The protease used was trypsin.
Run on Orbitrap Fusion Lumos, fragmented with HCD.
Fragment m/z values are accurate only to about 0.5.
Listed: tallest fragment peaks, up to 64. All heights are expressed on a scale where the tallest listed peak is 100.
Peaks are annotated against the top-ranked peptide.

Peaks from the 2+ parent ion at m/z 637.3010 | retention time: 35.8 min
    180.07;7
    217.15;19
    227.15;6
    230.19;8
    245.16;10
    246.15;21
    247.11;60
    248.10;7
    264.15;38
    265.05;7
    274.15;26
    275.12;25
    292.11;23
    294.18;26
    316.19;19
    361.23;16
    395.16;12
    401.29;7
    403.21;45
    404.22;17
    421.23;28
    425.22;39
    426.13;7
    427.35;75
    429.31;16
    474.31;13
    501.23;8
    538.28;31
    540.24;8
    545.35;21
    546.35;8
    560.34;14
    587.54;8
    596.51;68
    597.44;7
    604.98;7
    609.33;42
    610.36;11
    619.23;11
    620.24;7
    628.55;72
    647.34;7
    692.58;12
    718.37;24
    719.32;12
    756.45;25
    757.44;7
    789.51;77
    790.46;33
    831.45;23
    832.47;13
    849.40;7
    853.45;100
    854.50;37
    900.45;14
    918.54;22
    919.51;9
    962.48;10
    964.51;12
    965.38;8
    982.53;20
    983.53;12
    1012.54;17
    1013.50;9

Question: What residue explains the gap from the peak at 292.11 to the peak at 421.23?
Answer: The observed gap, 129.12, agrees with the residue mass of glutamate (E), 129.04.

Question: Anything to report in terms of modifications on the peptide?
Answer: Yes, it has oxidation on M9.

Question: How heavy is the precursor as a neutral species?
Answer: Applying (m/z − 1.00728) × 2 yields 1272.587 Da.

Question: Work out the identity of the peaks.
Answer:
m/z 294.18: y2 +M(ox)K
m/z 425.22: y3 +M
m/z 538.28: y4 +L
m/z 609.33: y5 +A
m/z 756.45: y6 +F
m/z 853.45: y7 +P
m/z 427.35: y7(2+)
m/z 982.53: y8 +E
m/z 292.11: b2 +QY
m/z 421.23: b3 +E
m/z 849.40: b7
m/z 964.51: y8-H2O
m/z 274.15: b2-H2O
m/z 403.21: b3-H2O
m/z 501.23: b4-NH3
m/z 647.34: b5-H2O
m/z 718.37: b6-H2O
m/z 831.45: b7-H2O
m/z 962.48: b8-H2O
m/z 264.15: a2
m/z 628.55: p-H2O(2+)
m/z 426.13: y3 iso1
m/z 610.36: y5 iso1
m/z 757.44: y6 iso1
m/z 832.47: b7-H2O iso1
m/z 854.50: y7 iso1
m/z 983.53: y8 iso1

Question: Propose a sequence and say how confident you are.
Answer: QYEPFALMM(ox)K (0.95)

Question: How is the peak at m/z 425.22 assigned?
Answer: The signal at m/z 425.22 corresponds to y3, namely the last 3 residues (MMK), charge 1+.